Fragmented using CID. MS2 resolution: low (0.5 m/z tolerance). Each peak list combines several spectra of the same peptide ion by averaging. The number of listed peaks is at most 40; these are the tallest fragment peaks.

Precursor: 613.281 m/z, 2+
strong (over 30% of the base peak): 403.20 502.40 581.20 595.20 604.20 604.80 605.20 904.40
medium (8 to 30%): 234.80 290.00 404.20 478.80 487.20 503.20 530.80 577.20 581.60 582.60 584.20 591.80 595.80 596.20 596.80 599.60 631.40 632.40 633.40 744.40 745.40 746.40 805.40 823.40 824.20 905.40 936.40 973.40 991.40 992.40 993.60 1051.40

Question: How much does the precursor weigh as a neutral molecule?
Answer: Mass (neutral) 1224.547 Da, computed as (m/z − 1.00728) × 2.

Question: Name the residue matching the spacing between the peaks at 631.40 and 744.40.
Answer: With a residue mass of 113.08, leucine or isoleucine (L/I) matches the gap of 113.00.

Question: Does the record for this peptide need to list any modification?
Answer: Yes. Modification(s): oxidation on M1 and carbamidomethylation on C4.

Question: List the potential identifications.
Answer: M[+15.9949]SSC[+57.0215]LEVLDR - 0.99

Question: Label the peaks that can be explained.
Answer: 290.00: y2 | 403.20: y3 | 502.40: y4 | 631.40: y5 | 744.40: y6 | 904.40: y7 | 991.40: y8 | 234.80: b2 | 595.20: b5 | 823.40: b7 | 936.40: b8 | 1051.40: b9 | 973.40: y8-H2O | 577.20: b5-H2O | 805.40: b7-H2O | 604.20: precursor-H2O++ | 404.20: y3 13C | 503.20: y4 13C | 632.40: y5 13C | 745.40: y6 13C | 905.40: y7 13C | 992.40: y8 13C

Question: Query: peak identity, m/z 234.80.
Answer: For m/z 234.80, the assignment is b2: the first 2 residues (MS), charge 1+.

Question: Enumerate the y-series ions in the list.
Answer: y2, y3, y4, y5, y6, y7 and y8.

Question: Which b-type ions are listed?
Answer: b2, b5, b7, b8 and b9.